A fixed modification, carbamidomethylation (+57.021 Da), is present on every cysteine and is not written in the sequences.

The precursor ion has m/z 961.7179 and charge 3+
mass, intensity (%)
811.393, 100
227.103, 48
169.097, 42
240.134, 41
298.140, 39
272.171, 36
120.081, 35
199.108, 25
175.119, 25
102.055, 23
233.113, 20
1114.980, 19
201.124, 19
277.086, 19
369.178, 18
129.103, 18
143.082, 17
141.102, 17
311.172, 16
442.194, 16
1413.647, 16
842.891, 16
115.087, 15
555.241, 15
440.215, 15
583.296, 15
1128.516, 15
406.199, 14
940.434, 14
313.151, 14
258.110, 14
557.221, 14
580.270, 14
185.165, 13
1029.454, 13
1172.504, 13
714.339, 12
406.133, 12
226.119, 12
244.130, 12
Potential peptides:
1. SGVS[Phospho]EDGDEQDRDPSTSTEPMFNFR	fairly confident
Modifications: phosphorylation on S4; Chemical formula: C114H172N33O51PS; Bonds covered: 10 of 24; Protein match: Protein sip-5 (sip-5, Q7S6X4); Location: 725-749; Precursor neutral mass: 2882.132 Da; Residues the ladder does not order: S1-V3, S4-D6, G7-D11, R12-D13, P14-T16, S17-T18, F22-F24
Peak annotations: 175.119: y1, 583.296: y4, 714.339: y5, 811.393: y6, 406.199: y6 2+, 940.434: y7, 1128.516: y9, 1413.647: y12, 842.891: y14 2+, 1114.980: y19 2+, 244.130: b3, 226.119: b3-H2O, 313.151: b4-H3PO4, 442.194: b5-H3PO4, 557.221: b6-H3PO4, 199.108: internal-EP-CO, 227.103: internal-EP, 258.110: internal-EQ, 102.055: imm E, 120.081: imm F

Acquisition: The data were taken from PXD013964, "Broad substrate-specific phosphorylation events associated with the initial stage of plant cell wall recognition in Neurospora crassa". Taxon: Neurospora crassa. Sample conditions: strain: FGSC 2489; genotype: wild type; medium: Vogel's salts, pre-grown on 2% sucrose; treatment: D-glucose; dose: 2 mM; time: 2 minute; extract: IMAC phosphopeptide enrichment. Enzyme: trypsin. MS instrument: Q Exactive.